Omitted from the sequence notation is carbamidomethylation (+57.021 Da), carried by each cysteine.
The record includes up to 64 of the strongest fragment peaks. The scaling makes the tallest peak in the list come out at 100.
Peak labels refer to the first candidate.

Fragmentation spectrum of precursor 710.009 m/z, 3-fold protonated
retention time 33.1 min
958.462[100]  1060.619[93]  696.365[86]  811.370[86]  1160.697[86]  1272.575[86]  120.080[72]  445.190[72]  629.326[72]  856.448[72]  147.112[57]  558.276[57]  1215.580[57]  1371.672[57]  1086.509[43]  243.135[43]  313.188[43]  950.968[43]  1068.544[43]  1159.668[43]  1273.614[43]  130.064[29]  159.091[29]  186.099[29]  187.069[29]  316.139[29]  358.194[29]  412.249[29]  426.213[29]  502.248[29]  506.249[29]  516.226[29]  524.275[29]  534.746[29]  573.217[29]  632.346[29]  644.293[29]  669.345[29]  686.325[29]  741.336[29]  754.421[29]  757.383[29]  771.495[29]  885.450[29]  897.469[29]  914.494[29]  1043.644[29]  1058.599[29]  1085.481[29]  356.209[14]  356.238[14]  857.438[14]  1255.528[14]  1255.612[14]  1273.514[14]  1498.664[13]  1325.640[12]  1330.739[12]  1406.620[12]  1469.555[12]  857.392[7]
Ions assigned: imm. F at 120.080, y1 at 147.112, internal LE at 243.135, internal IAQ at 313.188, b4 at 445.190, y9-18^2 at 534.746, b5 at 558.276, b6 at 629.326, y12^2 at 686.325, y6 at 696.365, y13-18^2 at 741.336, b7 at 757.383, y7 at 811.370, b8 at 856.448, y8 at 958.462, y9 at 1086.509, y11-17 at 1255.528, y11 at 1272.575
Peptide call: SDLEIAQVGEQFDSTFDVK
Match confidence: 0.99
Modifications: none | Matched intensity: 44% | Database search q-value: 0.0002

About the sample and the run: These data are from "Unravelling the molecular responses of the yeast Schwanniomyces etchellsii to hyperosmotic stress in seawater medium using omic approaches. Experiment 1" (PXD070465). Recorded for this sample: organism: Schwanniomyces etchellsii; strain: CECT 11406; material: yeast cells. Enzyme used for proteolysis: trypsin. Data acquired on TripleTOF 6600+.